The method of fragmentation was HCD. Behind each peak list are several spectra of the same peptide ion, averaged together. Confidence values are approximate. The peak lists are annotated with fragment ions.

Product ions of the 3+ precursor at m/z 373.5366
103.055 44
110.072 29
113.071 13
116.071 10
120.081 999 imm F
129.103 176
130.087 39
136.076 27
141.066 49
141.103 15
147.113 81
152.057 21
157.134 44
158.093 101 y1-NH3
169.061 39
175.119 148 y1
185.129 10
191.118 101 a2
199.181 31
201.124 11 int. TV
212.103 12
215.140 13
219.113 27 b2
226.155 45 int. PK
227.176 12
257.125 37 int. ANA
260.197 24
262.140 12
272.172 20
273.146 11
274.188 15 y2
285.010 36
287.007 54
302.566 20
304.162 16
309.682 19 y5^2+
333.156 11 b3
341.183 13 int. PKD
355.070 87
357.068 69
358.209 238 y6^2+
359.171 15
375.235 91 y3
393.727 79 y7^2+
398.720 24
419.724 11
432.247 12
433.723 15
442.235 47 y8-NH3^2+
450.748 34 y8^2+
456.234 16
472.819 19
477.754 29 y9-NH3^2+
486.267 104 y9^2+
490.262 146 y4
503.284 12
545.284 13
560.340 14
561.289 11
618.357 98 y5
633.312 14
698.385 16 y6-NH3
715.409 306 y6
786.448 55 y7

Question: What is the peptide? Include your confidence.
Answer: FANAPKDTVR, 0.99

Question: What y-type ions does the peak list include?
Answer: y1, y2, y3, y4, y5, y6, y7, y8 and y9.

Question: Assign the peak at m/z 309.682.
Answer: m/z 309.682 is assigned as y5^2+, that is, the last 5 residues (KDTVR), charge 2+.

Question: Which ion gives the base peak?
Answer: The peak at m/z 120.081 is assigned to imm F, which represents the immonium ion of phenylalanine.

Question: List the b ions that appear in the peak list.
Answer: b2 and b3.